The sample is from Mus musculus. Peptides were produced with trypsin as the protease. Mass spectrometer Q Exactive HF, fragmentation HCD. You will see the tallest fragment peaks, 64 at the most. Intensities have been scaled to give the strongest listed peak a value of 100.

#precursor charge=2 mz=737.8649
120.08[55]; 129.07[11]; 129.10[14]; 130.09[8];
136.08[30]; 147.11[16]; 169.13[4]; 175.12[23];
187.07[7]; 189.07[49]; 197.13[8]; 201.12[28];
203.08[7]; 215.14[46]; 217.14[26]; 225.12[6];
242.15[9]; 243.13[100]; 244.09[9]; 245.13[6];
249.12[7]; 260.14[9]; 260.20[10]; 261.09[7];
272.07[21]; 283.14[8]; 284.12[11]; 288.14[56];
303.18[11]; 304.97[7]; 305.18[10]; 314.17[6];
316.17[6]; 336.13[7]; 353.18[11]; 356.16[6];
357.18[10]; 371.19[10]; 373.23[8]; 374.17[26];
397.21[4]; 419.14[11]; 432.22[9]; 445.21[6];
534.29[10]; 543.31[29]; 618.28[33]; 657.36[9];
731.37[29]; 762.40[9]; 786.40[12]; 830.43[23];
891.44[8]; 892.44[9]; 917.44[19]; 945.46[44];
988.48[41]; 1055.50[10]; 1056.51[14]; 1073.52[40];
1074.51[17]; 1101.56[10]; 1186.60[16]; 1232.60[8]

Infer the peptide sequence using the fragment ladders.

Precursor m/z = 737.8649, charge = 2+, neutral mass = 1473.715 Da.

Starting from water plus a proton (19.018), the y series reads from the C-terminus:
y1 147.11: +128.09 = K
y2 260.20: +113.09 = L/I
y 543.31: +283.11 = residues not identified by this step
y 657.36: +114.05 = N
y 786.40: +129.04 = E
y 917.44: +131.04 = M
y 988.48: +71.04 = A
y 1101.56: +113.08 = L/I
y 1232.60: +131.04 = M
Between the last y ion and the whole peptide (MH+): 242.12 = a gap that may be E + L/I, or K + N (this step gives no order)

Reading the b ions from the N-terminus, with a proton (1.007) as the start:
b2 243.13: +242.12 = a gap that may be E + L/I, or K + N (this step gives no order)
b3 374.17: +131.04 = M

That gives <242.12>MLAMEN<283.11>LK; these steps do not settle the rest. L stands for leucine or isoleucine, which have the same mass.

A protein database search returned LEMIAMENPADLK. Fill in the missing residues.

Gap 242.12 -> LE (242.127)
Gap 283.11 -> PAD (283.117)
The whole peptide comes to 1473.721 Da, against 1473.715 measured.

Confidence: 0.99
Ion assignments: y1-H2O (129.10), y1-NH3 (130.09), y1 (147.11), a2 (215.14), b2-H2O (225.12), b2 (243.13), y2 (260.20), int. PAD (284.12), int. MIA (316.17), b3-H2O (356.16), b3 (374.17), int. PADL (397.21), int. EMIA (445.21), y5 (543.31), y6 (657.36), y7 (786.40), y8 (917.44), y9 (988.48), y10 (1101.56), y11 (1232.60)